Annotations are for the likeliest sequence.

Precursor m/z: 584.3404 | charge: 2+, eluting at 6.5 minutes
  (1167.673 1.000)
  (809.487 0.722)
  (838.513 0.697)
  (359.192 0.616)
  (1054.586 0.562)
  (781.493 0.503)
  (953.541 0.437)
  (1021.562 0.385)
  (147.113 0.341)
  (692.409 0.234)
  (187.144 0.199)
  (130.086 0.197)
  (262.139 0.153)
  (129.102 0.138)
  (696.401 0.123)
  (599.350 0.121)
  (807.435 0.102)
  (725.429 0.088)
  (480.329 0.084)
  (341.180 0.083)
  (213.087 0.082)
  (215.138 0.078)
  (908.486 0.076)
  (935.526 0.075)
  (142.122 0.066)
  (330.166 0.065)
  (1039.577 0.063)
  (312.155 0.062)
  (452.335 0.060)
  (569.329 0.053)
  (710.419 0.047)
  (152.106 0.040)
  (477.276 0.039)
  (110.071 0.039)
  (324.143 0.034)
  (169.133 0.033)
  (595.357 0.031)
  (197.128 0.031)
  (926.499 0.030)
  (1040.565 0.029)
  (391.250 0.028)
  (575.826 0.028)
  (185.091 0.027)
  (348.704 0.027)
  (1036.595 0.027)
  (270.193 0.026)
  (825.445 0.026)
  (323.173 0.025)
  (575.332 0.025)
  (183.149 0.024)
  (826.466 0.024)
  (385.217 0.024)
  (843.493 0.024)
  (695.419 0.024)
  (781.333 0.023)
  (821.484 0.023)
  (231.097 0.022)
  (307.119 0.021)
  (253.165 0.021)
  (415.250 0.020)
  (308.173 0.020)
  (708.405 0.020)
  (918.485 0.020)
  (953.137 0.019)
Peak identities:
147.113 y1+
262.139 y2+
359.192 y3+
569.329 y5+
725.429 y6+
838.513 y7+
953.541 y8+
477.276 y8++
1054.586 y9+
215.138 b2+
330.166 b3+
599.350 b5+
696.401 b6+
348.704 b6++
809.487 b7+
1021.562 b9+
129.102 y1-H2O+
130.086 y1-NH3+
341.180 y3-H2O+
708.405 y6-NH3+
821.484 y7-NH3+
935.526 y8-H2O+
197.128 b2-H2O+
312.155 b3-H2O+
187.144 a2+
781.493 a7+
575.332 prec-H2O++
575.826 prec-NH3++
1167.673 prec+
185.091 internal-PD-CO
213.087 internal-PD
270.193 internal-IR
385.217 internal-DIR
480.329 internal-IRPI
Candidate sequences:
1. LTDIRPIPDK	secure, 99%
Monoisotopic mass: 1166.6659 Da; Mass error: +0.3 ppm; Bond coverage: 9 of 9; Precursor neutral mass: 1166.666 Da; Stretches of unproven order: none

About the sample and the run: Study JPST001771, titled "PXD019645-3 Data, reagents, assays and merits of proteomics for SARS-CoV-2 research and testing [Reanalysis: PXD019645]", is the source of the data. Experimental condition: material: cells. Cleaved with trypsin. Acquisition instrument: Orbitrap Fusion Lumos.